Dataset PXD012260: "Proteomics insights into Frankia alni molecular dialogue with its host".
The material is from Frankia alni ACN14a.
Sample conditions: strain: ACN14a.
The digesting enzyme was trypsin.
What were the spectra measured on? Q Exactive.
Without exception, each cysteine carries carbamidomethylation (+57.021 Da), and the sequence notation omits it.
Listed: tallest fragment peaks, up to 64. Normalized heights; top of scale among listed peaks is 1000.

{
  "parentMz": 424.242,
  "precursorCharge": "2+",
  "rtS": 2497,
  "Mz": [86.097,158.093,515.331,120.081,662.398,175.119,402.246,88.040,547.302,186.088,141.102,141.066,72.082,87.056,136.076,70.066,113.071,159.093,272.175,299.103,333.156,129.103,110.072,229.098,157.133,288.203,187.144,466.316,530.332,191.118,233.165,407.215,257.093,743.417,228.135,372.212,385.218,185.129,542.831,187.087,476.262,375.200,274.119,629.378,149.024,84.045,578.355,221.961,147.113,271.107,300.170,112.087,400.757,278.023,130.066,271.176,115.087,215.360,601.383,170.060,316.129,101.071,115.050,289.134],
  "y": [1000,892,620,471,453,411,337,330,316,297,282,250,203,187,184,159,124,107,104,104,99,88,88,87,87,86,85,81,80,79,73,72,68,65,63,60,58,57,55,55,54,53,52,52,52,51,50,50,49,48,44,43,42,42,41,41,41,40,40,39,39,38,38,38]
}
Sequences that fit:
1. NAFLNLR: very strong
Modified residues: none
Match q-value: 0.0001
Protein match: Formyl-CoA transferase (FRAAL0723, Q0RSR3)
Measured neutral mass: 846.469 Da
Peak labels:
86.10 imm L/I
87.06 a1
112.09 imm R-NH3
120.08 imm F
158.09 a2
175.12 y1
186.09 b2
228.14 int LN
271.18 y2-NH3
288.20 y2
316.13 b3-NH3
333.16 b3
375.20 int FLN
385.22 y3-NH3
402.25 y3
515.33 y4
662.40 y5